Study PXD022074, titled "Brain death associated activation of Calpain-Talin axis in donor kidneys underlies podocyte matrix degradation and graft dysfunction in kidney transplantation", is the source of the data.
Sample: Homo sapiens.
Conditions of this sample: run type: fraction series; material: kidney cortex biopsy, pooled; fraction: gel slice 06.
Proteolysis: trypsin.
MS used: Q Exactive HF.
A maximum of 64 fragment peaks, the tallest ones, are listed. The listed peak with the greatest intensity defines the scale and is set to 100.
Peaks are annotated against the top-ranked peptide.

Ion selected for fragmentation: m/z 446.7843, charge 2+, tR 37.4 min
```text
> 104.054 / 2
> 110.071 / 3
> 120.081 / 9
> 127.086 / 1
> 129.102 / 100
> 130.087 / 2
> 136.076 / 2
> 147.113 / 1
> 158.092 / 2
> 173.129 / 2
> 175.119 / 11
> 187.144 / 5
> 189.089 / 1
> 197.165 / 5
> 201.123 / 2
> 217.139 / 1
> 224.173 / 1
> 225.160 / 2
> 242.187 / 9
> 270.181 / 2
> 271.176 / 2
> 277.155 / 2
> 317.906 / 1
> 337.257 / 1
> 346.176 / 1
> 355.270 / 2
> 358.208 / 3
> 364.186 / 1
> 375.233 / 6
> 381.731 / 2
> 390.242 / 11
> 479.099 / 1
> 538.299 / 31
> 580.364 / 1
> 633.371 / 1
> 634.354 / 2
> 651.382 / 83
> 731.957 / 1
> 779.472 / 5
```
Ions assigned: y1 +R (175.119); y3 +SL (375.233); y4 +Y (538.299); y5 +L (651.382); y6 +K (779.472); y6^2 (390.242); b2 +LK (242.187); b3 +L (355.270); y1-NH3 (158.092); y2-NH3 (271.176); y3-NH3 (358.208); y5-H2O (633.371); y5-NH3 (634.354); y6-NH3^2 (381.731); b2-H2O (224.173); b2-NH3 (225.160); b3-H2O (337.257); int. SL-CO (173.129); int. SL (201.123); int. LY (277.155); int. LYS-H2O (346.176); int. LYS (364.186); Y immonium (136.076)
First choice: LKLYSLR, probability 99%
Precursor error: -0.2 ppm
Matched intensity: 57%
Cleavages seen: 5 of 6
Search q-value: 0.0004
Species: Homo sapiens
Order not shown by the fragments: S5-L6